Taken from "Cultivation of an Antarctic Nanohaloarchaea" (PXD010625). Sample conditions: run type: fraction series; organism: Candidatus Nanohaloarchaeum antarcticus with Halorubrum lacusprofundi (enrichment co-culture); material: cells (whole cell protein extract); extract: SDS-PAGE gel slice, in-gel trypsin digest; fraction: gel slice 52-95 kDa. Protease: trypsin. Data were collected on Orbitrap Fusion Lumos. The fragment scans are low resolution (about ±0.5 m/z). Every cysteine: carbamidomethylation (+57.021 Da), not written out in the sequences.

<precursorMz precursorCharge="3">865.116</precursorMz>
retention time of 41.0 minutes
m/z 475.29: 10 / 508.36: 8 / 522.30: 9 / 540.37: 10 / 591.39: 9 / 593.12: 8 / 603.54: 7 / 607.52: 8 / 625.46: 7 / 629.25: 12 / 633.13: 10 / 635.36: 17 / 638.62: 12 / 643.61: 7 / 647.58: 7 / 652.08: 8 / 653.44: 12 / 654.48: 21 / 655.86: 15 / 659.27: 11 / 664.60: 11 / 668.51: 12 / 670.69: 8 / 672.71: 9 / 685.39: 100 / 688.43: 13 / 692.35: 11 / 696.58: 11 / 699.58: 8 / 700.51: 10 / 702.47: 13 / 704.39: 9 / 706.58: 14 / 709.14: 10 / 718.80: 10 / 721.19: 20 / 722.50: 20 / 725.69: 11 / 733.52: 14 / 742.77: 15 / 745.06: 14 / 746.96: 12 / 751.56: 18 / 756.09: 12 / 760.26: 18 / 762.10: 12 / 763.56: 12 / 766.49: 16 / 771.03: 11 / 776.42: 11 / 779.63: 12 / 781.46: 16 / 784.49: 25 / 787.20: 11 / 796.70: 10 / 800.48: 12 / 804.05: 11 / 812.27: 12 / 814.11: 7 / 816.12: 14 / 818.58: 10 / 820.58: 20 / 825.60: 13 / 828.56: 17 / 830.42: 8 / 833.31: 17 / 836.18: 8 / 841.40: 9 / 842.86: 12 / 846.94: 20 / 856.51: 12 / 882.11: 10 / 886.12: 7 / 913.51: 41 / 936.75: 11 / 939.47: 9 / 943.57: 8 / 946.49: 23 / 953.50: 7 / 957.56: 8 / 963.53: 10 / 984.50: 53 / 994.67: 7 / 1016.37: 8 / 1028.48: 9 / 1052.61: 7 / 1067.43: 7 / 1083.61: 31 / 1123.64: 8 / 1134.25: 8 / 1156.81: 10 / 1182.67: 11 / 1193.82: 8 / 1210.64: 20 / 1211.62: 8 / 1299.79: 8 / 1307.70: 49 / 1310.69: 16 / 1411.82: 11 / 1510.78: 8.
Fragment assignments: 475.29 is y5; 685.39 is y7 +PL; 784.49 is y8 +V; 913.51 is y9 +E; 984.50 is y10 +A; 1083.61 is y11 +V; 1182.67 is y12 +V; 856.51 is y17^2+; 540.37 is b5; 653.44 is b6 +L; 781.46 is b8 +AG; 706.58 is b14^2+; 1510.78 is b15 +V; 756.09 is b15^2+; 766.49 is y8-H2O; 647.58 is y13-H2O^2+; 522.30 is b5-H2O; 635.36 is b6-H2O; 963.53 is b10-H2O; 994.67 is b20-H2O^2+; 625.46 is a6; 953.50 is a10
Candidate: SLPELLAGTVGDEEVVAEVPLGGADR
ID confidence: 0.99
Alternatives: -
Mods: none; Bonds covered: 11 of 25; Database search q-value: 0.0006; Precursor neutral mass: 2592.326 Da